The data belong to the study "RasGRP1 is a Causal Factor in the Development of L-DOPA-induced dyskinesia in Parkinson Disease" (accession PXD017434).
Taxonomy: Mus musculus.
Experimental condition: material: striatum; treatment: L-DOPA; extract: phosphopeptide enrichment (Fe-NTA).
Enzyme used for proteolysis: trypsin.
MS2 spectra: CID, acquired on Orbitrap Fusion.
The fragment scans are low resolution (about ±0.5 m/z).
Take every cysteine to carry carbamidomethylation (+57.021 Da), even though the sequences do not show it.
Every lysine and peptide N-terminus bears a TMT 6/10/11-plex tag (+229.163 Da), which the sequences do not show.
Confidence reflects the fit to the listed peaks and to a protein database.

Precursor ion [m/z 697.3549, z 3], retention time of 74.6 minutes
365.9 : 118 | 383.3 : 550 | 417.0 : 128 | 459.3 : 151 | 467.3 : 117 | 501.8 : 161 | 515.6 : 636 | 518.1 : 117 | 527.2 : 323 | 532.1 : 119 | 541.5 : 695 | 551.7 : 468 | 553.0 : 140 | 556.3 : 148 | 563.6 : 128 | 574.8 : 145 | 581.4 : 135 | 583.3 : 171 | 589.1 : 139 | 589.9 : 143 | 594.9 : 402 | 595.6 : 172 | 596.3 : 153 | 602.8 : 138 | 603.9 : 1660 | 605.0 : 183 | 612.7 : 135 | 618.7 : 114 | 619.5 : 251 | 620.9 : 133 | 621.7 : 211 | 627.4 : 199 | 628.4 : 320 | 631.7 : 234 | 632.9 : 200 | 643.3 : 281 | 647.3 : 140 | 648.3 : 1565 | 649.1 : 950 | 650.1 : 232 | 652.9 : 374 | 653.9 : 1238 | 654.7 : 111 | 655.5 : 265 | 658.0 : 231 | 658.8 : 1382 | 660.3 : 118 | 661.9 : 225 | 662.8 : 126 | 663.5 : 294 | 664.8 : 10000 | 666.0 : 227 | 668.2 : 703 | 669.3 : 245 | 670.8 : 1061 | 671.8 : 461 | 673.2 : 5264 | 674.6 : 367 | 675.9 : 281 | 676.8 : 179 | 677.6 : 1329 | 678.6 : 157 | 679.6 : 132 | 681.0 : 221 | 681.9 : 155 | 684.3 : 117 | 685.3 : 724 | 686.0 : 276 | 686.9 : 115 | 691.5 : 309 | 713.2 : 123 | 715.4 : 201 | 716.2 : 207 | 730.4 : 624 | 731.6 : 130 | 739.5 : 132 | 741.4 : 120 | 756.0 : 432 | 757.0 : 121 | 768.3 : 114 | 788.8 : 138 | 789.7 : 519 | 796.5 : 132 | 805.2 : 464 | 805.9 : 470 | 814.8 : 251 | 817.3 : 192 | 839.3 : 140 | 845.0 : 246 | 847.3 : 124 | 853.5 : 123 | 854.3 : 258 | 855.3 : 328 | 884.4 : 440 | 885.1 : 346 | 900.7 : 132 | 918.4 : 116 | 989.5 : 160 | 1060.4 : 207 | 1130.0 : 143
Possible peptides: {"S(+79.97)KYLATASTMDHAR": "toss-up", "SKY(+79.97)LATASTMDHAR": "long shot"}
The fragments leave the site open.
Precursor neutral mass: 2089.043 Da
Annotated peaks under the best match: 383.3: y(3) | 730.4: y(6) | 1060.4: y(10) | 681.0: b(8)²⁺ | 664.8: precursor-H3PO4³⁺